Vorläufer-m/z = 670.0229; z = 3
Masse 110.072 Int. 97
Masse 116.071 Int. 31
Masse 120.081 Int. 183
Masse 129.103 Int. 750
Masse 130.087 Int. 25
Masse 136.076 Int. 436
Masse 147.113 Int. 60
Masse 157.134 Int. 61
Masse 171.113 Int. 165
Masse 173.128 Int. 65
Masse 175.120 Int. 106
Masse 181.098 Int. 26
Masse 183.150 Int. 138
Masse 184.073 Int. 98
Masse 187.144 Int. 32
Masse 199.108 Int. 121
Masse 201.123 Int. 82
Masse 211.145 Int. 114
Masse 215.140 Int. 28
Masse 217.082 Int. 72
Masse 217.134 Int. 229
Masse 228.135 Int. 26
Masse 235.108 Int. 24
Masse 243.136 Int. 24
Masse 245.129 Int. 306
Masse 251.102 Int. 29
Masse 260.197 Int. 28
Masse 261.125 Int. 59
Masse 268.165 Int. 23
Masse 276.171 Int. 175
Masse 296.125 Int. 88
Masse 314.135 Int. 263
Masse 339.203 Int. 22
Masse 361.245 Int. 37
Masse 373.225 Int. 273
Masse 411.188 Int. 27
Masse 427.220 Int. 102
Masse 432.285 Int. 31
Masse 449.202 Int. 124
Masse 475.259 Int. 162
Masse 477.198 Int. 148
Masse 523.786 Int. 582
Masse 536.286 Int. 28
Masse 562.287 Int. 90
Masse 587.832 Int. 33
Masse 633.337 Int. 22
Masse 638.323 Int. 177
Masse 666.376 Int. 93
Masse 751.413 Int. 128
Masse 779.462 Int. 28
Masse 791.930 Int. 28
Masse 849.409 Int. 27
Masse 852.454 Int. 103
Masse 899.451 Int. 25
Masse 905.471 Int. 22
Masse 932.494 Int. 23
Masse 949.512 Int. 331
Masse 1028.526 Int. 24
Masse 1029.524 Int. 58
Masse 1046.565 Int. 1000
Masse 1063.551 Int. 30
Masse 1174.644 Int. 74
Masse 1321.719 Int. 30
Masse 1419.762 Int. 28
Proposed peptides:
1. LPTDYPFKPPTINFTTR - 0.99
Formula: C95H142N22O26
Theoretical neutral mass: 2007.0466 Da
Error: +0.2 ppm
Bonds covered: 11 of 16
Source protein: E2 ubiquitin-conjugating enzyme (NCU04513, Q7RY50)
Neutral mass: 2007.047 Da
Order not shown by the fragments: L1-P2, T3-D4, Y5-P6, N13-T15
Explained peaks: 175.120 -> y1, 276.171 -> y2, 638.323 -> y5, 751.413 -> y6, 852.454 -> y7, 949.512 -> y8, 475.259 -> y8²⁺, 1046.565 -> y9, 523.786 -> y9²⁺, 1174.644 -> y10, 587.832 -> y10²⁺, 1321.719 -> y11, 899.451 -> y15²⁺, 211.145 -> b2, 427.220 -> b4, 932.494 -> y8-NH3, 1029.524 -> y9-NH3, 183.150 -> a2, 171.113 -> int. PT-CO, 181.098 -> int. PT-H2O, 187.144 -> int. TI-CO, 199.108 -> int. PT, 215.140 -> int. TI, 217.082 -> int. TD, 217.134 -> int. PF-CO, 228.135 -> int. IN, 245.129 -> int. PF, 261.125 -> int. YP, 296.125 -> int. PTD-H2O, 314.135 -> int. PTD, 373.225 -> int. PFK, 477.198 -> int. PTDY, 536.286 -> int. YPFK, 120.081 -> immonium F, 136.076 -> immonium Y

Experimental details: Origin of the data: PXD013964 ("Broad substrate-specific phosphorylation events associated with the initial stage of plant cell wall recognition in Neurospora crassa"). Organism of origin: Neurospora crassa. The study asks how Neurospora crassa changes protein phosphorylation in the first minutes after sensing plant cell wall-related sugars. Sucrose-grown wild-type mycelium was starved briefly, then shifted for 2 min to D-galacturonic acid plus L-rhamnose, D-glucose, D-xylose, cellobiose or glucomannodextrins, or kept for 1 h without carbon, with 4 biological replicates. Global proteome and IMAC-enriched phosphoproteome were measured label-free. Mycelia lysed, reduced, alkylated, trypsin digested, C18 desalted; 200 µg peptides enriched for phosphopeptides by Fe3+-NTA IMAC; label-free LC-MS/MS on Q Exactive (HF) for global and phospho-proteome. Recorded for this sample: strain: FGSC 2489; genotype: wild type; medium: Vogel's salts, pre-grown on 2% sucrose; treatment: D-xylose; dose: 2 mM; time: 2 minute. The peptides come from proteins digested with trypsin.